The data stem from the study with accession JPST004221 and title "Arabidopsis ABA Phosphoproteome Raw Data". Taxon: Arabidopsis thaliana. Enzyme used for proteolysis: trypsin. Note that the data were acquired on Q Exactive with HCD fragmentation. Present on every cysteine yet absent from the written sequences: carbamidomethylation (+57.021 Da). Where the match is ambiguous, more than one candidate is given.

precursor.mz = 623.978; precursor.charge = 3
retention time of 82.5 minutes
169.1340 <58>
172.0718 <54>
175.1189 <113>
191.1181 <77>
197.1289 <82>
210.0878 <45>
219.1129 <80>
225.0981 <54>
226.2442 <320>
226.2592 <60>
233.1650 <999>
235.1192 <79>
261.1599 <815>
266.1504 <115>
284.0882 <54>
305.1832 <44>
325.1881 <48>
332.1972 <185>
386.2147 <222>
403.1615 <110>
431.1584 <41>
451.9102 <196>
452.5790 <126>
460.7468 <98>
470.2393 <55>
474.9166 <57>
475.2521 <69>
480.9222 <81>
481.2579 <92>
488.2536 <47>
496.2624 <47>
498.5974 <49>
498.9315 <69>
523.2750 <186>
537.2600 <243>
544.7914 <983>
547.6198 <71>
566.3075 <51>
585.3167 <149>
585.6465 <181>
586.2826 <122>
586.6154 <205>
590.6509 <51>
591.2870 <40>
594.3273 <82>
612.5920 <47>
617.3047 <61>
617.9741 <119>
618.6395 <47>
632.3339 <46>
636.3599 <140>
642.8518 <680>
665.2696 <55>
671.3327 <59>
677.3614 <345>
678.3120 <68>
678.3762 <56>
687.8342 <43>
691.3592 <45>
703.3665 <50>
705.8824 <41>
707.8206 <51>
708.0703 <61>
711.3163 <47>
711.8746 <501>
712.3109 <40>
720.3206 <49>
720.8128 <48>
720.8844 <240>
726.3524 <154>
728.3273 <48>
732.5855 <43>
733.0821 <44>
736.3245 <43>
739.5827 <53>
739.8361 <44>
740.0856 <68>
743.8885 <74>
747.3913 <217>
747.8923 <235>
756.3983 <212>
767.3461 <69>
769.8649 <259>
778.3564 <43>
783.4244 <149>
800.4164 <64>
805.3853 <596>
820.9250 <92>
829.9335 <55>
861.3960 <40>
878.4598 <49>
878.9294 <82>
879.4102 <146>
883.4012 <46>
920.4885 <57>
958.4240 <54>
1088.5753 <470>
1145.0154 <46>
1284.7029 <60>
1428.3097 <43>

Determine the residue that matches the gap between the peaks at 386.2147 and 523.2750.
Observed 137.0603, residue mass 137.0589, matched to histidine (H).

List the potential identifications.
* LFASS(ph)PVPAHFLHPNR, almost certain, 99%

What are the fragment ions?
int. PV-CO 169.1340, y1 175.1189, int. FA-CO 191.1181, int. PV 197.1289, int. FA 219.1129, a2 233.1650, int. HP 235.1192, b2 261.1599, b3 332.1972, y3 386.2147, y7(2+) 460.7468, b5-H3PO4 488.2536, y8(2+) 496.2624, y4 523.2750, y14(3+) 537.2600, y9(2+) 544.7914, int. PAHFL 566.3075, y15(3+) 586.2826, y15(3+) M+1 586.6154, y10(2+) 594.3273, p-H2O(3+) 617.9741, y5 636.3599, y11(2+) 642.8518, b6-H2O 665.2696, y12-H3PO4(2+) 677.3614, int. PAHFLH 703.3665, y13-H3PO4(2+) 720.8844, y12(2+) 726.3524, y14-H3PO4(2+) 756.3983, y13(2+) 769.8649, y6 783.4244, y14(2+) 805.3853, y15-H3PO4(2+) 829.9335, b8-H2O 861.3960, y15(2+) 878.9294, b8 879.4102, y7 920.4885, y9 1088.5753, y11 1284.7029